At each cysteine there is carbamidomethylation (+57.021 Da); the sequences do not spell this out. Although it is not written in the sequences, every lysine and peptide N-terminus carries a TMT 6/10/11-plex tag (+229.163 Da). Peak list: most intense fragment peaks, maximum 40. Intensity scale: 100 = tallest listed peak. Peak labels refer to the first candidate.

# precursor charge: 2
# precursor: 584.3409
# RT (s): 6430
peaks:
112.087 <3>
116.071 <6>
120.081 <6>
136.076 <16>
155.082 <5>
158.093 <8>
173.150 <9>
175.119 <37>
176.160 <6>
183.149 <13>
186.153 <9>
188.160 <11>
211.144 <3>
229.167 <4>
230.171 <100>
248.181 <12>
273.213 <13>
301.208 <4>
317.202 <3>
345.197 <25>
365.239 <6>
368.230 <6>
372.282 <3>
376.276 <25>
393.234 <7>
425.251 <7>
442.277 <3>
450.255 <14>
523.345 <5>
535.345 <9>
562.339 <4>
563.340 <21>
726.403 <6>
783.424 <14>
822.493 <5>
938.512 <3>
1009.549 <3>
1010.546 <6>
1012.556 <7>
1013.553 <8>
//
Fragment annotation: 175.12 (y(1) +R), 442.28 (y(4) +GPI), 393.23 (b(1) +Y), 450.26 (b(2) +G), 563.34 (b(3) +L), 726.40 (b(4) +Y), 783.42 (b(5) +G), 158.09 (y(1)-NH3), 368.23 (y(3)-NH3), 425.25 (y(4)-NH3), 365.24 (a(1)), 535.35 (a(3)), 112.09 (imm(R-NH3)), 136.08 (imm(Y)), 230.17 (intact tag)
Best hit: YGLYGPIR
Match probability: 99%
Lower-ranked matches: none in contention
Theoretical neutral mass: 1166.6651 Da
Mass error: +1.9 ppm
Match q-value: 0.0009
Protein match: Mitochondrial carrier protein (EMIHUDRAFT_455448, R1DIZ9)
Protein positions: 84-91
Protein's organism: Emiliania huxleyi
Residues whose order the peaks leave open: P6-I7

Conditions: In terms of species, the sample is from Emiliania huxleyi. The peptides come from proteins digested with trypsin. Instrument: Q Exactive HF; fragmentation: HCD.